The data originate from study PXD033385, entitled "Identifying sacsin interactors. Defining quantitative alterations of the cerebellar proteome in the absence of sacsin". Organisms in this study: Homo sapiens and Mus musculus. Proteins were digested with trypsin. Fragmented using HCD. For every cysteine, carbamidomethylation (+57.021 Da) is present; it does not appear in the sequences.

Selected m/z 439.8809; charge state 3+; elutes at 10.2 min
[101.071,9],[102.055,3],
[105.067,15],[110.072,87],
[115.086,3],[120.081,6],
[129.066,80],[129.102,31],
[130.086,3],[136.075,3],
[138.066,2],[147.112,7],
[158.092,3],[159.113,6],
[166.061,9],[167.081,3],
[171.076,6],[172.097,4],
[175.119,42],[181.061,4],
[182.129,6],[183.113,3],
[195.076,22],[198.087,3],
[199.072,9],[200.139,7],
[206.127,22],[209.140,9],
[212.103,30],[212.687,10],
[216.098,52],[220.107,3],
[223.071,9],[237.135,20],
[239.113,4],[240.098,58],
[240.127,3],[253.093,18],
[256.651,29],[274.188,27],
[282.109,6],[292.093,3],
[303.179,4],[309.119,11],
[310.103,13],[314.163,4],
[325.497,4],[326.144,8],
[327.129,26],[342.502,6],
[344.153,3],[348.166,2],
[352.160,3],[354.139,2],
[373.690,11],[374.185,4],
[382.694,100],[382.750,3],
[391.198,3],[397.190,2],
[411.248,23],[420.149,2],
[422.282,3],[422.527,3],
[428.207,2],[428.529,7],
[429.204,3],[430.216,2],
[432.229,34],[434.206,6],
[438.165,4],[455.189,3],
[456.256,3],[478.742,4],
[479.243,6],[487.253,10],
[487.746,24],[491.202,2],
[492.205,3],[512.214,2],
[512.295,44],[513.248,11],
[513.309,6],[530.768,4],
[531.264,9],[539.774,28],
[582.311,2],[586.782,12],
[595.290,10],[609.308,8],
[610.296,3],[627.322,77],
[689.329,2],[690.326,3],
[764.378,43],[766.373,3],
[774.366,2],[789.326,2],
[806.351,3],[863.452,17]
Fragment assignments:
175.119 → y1 +R
274.188 → y2 +V
411.248 → y3 +H
206.127 → y3^2+
512.295 → y4 +T
256.651 → y4^2+
627.322 → y5 +D
314.163 → y5^2+
764.378 → y6 +H
382.694 → y6^2+
863.452 → y7 +V
432.229 → y7^2+
539.774 → y9^2+ +SQ
240.098 → b2 +[Gln->pyro-Glu]-QQ
327.129 → b3 +S
455.189 → b4 +Q
806.351 → b7 +VHD
158.092 → y1-NH3
609.308 → y5-H2O
610.296 → y5-NH3
373.690 → y6-H2O^2+
374.185 → y6-NH3^2+
487.253 → y8-H2O^2+
487.746 → y8-NH3^2+
530.768 → y9-H2O^2+
531.264 → y9-NH3^2+
595.290 → y10-NH3^2+
223.071 → b2-NH3
309.119 → b3-H2O
310.103 → b3-NH3
438.165 → b4-NH3
212.103 → a2
434.206 → parent-NH3^3+
198.087 → internal QS-H2O
209.140 → internal VH-CO
216.098 → internal QS
237.135 → internal VH
239.113 → internal TH
253.093 → internal HD
352.160 → internal VHD
354.139 → internal HDT
491.202 → internal HDTH
101.071 → Q immonium
110.072 → H immonium
Suggested sequence: [Gln->pyro-Glu]-QQSQVHDTHVR 0.99
Modified residues: cyclisation to pyroglutamate on the N-terminus
Monoisotopic mass: 1316.6222 Da
Explained intensity: 71%
Bonds covered: 9 of 10
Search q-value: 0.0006